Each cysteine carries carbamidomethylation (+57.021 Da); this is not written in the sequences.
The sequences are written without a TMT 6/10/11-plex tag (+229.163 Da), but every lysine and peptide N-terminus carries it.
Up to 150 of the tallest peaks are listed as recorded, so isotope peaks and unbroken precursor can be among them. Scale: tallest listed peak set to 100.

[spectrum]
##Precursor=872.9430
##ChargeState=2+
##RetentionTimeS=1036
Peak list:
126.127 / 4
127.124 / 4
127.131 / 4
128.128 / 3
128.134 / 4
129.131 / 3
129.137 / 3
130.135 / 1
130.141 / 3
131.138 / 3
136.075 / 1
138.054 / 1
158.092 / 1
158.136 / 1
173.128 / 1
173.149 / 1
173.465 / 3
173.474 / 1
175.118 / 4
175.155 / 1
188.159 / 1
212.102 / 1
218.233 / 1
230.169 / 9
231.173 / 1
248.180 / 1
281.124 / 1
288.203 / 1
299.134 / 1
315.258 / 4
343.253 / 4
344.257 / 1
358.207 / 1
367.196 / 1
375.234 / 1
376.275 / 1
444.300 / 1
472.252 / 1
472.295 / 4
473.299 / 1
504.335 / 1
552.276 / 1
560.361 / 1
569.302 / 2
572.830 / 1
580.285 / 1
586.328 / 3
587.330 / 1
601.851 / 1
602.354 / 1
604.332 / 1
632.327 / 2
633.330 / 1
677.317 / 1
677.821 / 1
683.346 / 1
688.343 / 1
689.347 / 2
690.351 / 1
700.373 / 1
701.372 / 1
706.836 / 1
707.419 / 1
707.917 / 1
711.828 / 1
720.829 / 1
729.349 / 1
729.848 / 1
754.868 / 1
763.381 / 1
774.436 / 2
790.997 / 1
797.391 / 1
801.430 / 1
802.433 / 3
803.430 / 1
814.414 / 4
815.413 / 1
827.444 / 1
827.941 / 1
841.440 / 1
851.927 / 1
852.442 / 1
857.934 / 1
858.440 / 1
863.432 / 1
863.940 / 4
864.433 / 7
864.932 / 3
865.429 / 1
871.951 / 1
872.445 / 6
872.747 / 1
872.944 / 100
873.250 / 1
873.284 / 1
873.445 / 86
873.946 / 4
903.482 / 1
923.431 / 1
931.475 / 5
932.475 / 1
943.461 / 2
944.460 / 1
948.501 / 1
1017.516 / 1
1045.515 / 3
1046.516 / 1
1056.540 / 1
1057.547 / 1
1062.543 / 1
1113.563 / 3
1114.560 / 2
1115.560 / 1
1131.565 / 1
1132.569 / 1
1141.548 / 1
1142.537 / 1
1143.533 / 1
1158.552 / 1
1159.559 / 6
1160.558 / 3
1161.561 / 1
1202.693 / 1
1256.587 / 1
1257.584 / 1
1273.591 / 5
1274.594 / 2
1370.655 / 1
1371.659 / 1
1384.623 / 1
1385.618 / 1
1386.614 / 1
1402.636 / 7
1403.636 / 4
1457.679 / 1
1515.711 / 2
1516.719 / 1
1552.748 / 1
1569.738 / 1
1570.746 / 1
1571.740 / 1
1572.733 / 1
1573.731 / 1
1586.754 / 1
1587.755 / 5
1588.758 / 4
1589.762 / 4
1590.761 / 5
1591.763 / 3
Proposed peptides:
- IECGLENNPNSIR - 0.99
Modified residues: only the fixed ones | Chemical formula: C69[13C]4H122N21[15N]O25S | Monoisotopic mass: 1743.8777 Da | Precursor error: -3.6 ppm | Source protein: Putative paired amphipathic helix protein (CTHT_0054930, G0SBV5) | Position in protein: 525-537 | Species: Chaetomium thermophilum | Precursor neutral mass: 1743.871 Da | Order taken from the database: P9-N10
Assigned peaks: reporter ion at 126.127, reporter ion at 127.124, reporter ion at 127.131, reporter ion at 128.128, reporter ion at 128.134, reporter ion at 129.131, reporter ion at 129.137, reporter ion at 130.135, reporter ion at 130.141, reporter ion at 131.138, y1-NH3 at 158.092, y1 at 175.118, NP internal at 212.102, whole tag at 230.169, whole tag M+1 at 231.173, PNS-H2O internal at 281.124, y2 at 288.203, PNS internal at 299.134, a1 at 315.258, b1 at 343.253, b1 M+1 at 344.257, y3-NH3 at 358.207, y3 at 375.234, a2 at 444.300, y4-NH3 at 472.252, b2 at 472.295, b2 M+1 at 473.299, y5-NH3 at 569.302, y5 at 586.328, y5 M+1 at 587.330, a3 at 604.332, b3 at 632.327, b3 M+1 at 633.330, y6-NH3 at 683.346, b4 at 689.347, b4 M+1 at 690.351, y6 at 700.373, y6 M+1 at 701.372, a5 at 774.436, y7-NH3 at 797.391, b5 at 802.433, b5 M+1 at 803.430, y7 at 814.414, y7 M+1 at 815.413, precursor-H2O++ at 863.940, precursor-NH3++ at 864.433, precursor-NH3++ M+1 at 864.932, precursor-NH3++ M+2 at 865.429, precursor++ at 872.944, precursor++ M+1 at 873.445, precursor++ M+2 at 873.946, a6 at 903.482, b6 at 931.475, b6 M+1 at 932.475, y8 at 943.461, y8 M+1 at 944.460, a7 at 1017.516, b7 at 1045.515, b7 M+1 at 1046.516, y9 at 1056.540, y9 M+1 at 1057.547, y10 at 1113.563, y10 M+1 at 1114.560, y10 M+2 at 1115.560, a8 at 1131.565, a8 M+1 at 1132.569, b8-H2O at 1141.548, b8-NH3 at 1142.537, b8-NH3 M+1 at 1143.533, b8 at 1159.559, b8 M+1 at 1160.558, b8 M+2 at 1161.561, y11 at 1273.591, y11 M+1 at 1274.594, b10 at 1370.655, b10 M+1 at 1371.659, y12-H2O at 1384.623, y12-H2O M+1 at 1385.618, y12-H2O M+2 at 1386.614, y12 at 1402.636, y12 M+1 at 1403.636, b11 at 1457.679, b12-H2O at 1552.748

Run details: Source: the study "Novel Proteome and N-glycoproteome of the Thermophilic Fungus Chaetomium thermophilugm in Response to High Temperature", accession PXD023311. Sample species: Thermochaetoides thermophila. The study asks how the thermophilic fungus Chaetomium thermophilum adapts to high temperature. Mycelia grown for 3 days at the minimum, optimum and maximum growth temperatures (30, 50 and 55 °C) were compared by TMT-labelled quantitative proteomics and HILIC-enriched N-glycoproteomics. Experimental condition: strain: CGMCC 3.17990; material: mycelium; medium: CCM medium; time: 3 days growth; temperature: 30, 50 and 55 °C mixed in one TMT set; fraction: 11. Digestion was done with trypsin. The spectra come from Q Exactive Plus, and fragmentation was by HCD.